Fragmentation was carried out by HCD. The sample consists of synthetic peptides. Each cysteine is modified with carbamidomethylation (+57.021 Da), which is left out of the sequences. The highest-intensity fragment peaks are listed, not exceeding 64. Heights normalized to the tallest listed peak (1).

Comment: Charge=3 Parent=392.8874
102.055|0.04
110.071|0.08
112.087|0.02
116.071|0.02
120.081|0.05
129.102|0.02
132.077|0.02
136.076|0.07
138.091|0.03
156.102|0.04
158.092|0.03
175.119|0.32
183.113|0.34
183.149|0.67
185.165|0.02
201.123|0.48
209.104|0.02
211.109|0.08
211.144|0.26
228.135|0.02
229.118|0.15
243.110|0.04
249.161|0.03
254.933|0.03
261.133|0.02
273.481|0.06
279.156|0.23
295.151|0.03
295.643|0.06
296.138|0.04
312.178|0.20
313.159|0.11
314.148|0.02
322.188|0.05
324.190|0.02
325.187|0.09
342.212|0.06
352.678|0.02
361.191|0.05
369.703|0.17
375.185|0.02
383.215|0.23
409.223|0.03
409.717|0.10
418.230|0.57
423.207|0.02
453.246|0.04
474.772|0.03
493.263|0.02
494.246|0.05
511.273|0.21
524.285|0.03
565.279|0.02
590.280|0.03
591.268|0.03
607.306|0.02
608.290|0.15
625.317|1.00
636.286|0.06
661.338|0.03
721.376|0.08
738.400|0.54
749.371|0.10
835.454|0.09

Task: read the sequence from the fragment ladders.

For precursor m/z 392.8874 and charge 3+: neutral mass 1175.640 Da.

The y series goes from the C-terminus, and its starting value is water plus a proton (19.018):
y1 175.119: +156.101 = R
y2 312.178: +137.059 = H
y3 383.215: +71.037 = A
y4 511.273: +128.058 = Q
y5 625.317: +114.044 = N
y6 738.400: +113.083 = L/I
y7 835.454: +97.054 = P
From the final y ion to the full peptide (MH+): 341.19 = a gap, not read here

Result: (341.19 Da)PLNQAHR, incomplete where a mass is shown. Any L could be I.

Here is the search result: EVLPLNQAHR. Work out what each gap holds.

341.19 = EVL (calculated 341.195)
Peptide mass: 1175.641 Da (calculated).

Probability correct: 0.99
Fragment ions: {"y1": 175.119, "y2": 312.178, "y3": 383.215, "y4": 511.273, "y5": 625.317, "y5++": 313.159, "y6": 738.400, "y6++": 369.703, "y7": 835.454, "y7++": 418.230, "y7+++": 279.156, "y8++": 474.772, "b2": 229.118, "y1-NH3": 158.092, "y2-NH3": 295.151, "y4-NH3": 494.246, "y5-NH3": 608.290, "y6-NH3": 721.376, "y6-NH3++": 361.191, "y7-NH3++": 409.717, "b2-H2O": 211.109, "b3-H2O": 324.190, "b9-NH3++": 493.263, "a1": 102.055, "a2": 201.123, "internal LP-CO": 183.149, "internal AH": 209.104, "internal LP": 211.144, "internal LN": 228.135, "internal NQ": 243.110, "internal NQA": 314.148, "internal PLN": 325.187, "internal PLNQ": 453.246, "internal PLNQA": 524.285, "internal PLNQAH": 661.338, "H immonium": 110.071, "R-NH3 immonium": 112.087}